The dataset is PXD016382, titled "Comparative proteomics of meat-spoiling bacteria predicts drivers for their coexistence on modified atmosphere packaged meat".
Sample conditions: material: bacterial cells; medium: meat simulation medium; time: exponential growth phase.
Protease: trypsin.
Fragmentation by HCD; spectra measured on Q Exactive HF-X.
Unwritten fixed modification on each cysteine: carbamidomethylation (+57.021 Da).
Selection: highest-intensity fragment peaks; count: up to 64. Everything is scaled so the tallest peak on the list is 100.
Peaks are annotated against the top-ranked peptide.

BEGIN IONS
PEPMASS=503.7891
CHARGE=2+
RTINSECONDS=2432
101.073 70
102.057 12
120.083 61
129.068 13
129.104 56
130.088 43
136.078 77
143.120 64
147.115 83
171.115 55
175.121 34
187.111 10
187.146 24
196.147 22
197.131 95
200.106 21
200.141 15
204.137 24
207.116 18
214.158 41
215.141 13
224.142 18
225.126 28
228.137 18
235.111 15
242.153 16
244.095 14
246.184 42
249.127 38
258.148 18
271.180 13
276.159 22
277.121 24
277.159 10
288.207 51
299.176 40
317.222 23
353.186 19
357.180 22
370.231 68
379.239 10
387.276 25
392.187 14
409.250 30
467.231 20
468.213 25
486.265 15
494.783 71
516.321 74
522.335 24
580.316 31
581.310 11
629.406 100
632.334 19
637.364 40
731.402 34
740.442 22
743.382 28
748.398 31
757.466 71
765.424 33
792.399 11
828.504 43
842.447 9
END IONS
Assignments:
y1	147.115
y2	246.184
y3	409.250
y4	522.335
y5	637.364
y6	765.424
b2	242.153
y1-H2O	129.104
y1-NH3	130.088
y6-NH3	748.398
b2-H2O	224.142
b2-NH3	225.126
b3-NH3	353.186
b4-H2O	467.231
b4-NH3	468.213
b5-H2O	580.316
b6-H2O	743.382
b7-H2O	842.447
a1	101.073
a2	214.158
prec-H2O^2	494.783
internal-LQD	357.180
internal-DLY	392.187
imm Y	136.078
Ranking:
1. QLQDLYVK: secure, 99%
Molecular formula: C46H75N11O14
Theoretical neutral mass: 1005.5495 Da
Mass error: +14.0 ppm
Share of listed intensity explained: 41%
Cleavages seen: 6 of 7
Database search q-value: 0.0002
Protein match: D-alanine aminotransferase (dat, A0A7Z8CYZ4)
Location: 269-276
Species: Carnobacterium divergens
Measured neutral mass: 1005.564 Da
Residues whose order the peaks leave open: Q1-L2